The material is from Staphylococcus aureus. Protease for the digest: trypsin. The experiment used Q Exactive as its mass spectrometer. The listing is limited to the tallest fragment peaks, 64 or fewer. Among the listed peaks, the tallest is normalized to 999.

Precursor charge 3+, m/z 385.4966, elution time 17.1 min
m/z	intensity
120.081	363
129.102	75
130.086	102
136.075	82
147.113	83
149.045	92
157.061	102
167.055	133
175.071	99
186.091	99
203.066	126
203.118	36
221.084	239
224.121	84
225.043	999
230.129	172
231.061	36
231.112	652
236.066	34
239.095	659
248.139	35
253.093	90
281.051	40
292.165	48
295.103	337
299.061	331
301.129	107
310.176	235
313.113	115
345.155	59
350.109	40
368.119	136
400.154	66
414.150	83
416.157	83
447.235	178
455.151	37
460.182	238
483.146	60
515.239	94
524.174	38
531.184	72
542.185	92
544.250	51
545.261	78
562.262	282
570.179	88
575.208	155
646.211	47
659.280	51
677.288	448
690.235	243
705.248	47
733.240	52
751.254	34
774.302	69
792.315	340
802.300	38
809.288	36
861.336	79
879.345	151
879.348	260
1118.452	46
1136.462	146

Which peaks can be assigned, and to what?
147.113  y1
310.176  y2
447.235  y3
224.121  y3++
562.262  y4
677.288  y5
792.315  y6
879.348  y7
129.102  y1-H2O
130.086  y1-NH3
292.165  y2-H2O
544.250  y4-H2O
659.280  y5-H2O
774.302  y6-H2O
861.336  y7-H2O
345.155  b3-H2O
460.182  b4-H2O
575.208  b5-H2O
690.235  b6-H2O
414.150  b7-H2O++
248.139  a2
368.119  int DDH
416.157  int DHY
483.146  int DDDH
531.184  int DDHY
120.081  immonium F
136.075  immonium Y

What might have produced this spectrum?
QFSDDDHYK, 0.99

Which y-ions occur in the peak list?
y1, y2, y3, y4, y5, y6 and y7.